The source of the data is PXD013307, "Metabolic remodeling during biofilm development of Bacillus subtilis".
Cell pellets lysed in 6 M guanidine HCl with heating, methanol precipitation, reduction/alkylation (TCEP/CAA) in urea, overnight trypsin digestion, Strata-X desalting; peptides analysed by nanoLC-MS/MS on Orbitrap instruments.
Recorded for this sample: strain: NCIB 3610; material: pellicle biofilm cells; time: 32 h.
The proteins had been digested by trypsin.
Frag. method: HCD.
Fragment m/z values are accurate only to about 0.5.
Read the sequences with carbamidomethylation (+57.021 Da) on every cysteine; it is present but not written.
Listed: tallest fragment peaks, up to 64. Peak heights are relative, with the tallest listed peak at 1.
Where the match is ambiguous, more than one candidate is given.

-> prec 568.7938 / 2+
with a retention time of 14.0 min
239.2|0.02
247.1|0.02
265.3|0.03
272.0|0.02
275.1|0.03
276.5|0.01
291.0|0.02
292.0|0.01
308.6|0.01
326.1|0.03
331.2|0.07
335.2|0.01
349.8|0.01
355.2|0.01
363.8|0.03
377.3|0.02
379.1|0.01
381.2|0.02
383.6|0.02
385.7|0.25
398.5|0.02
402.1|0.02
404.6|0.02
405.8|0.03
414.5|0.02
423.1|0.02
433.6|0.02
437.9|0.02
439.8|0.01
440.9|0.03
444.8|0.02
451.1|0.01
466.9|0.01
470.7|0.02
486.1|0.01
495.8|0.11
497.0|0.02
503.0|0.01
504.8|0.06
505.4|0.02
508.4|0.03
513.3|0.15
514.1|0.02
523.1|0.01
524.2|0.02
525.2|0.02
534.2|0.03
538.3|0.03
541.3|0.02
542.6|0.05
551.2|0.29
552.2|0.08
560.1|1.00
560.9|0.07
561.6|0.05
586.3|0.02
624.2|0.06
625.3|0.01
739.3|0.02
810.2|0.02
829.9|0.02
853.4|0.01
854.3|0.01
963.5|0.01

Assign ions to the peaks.
624.2 [y5], 405.8 [y7++], 513.3 [b5], 495.8 [b9++], 560.1 [prec-H2O++], 514.1 [b5 isotope], 625.3 [y5 isotope]

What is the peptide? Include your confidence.
RAVADPENHK
Confidence: 95%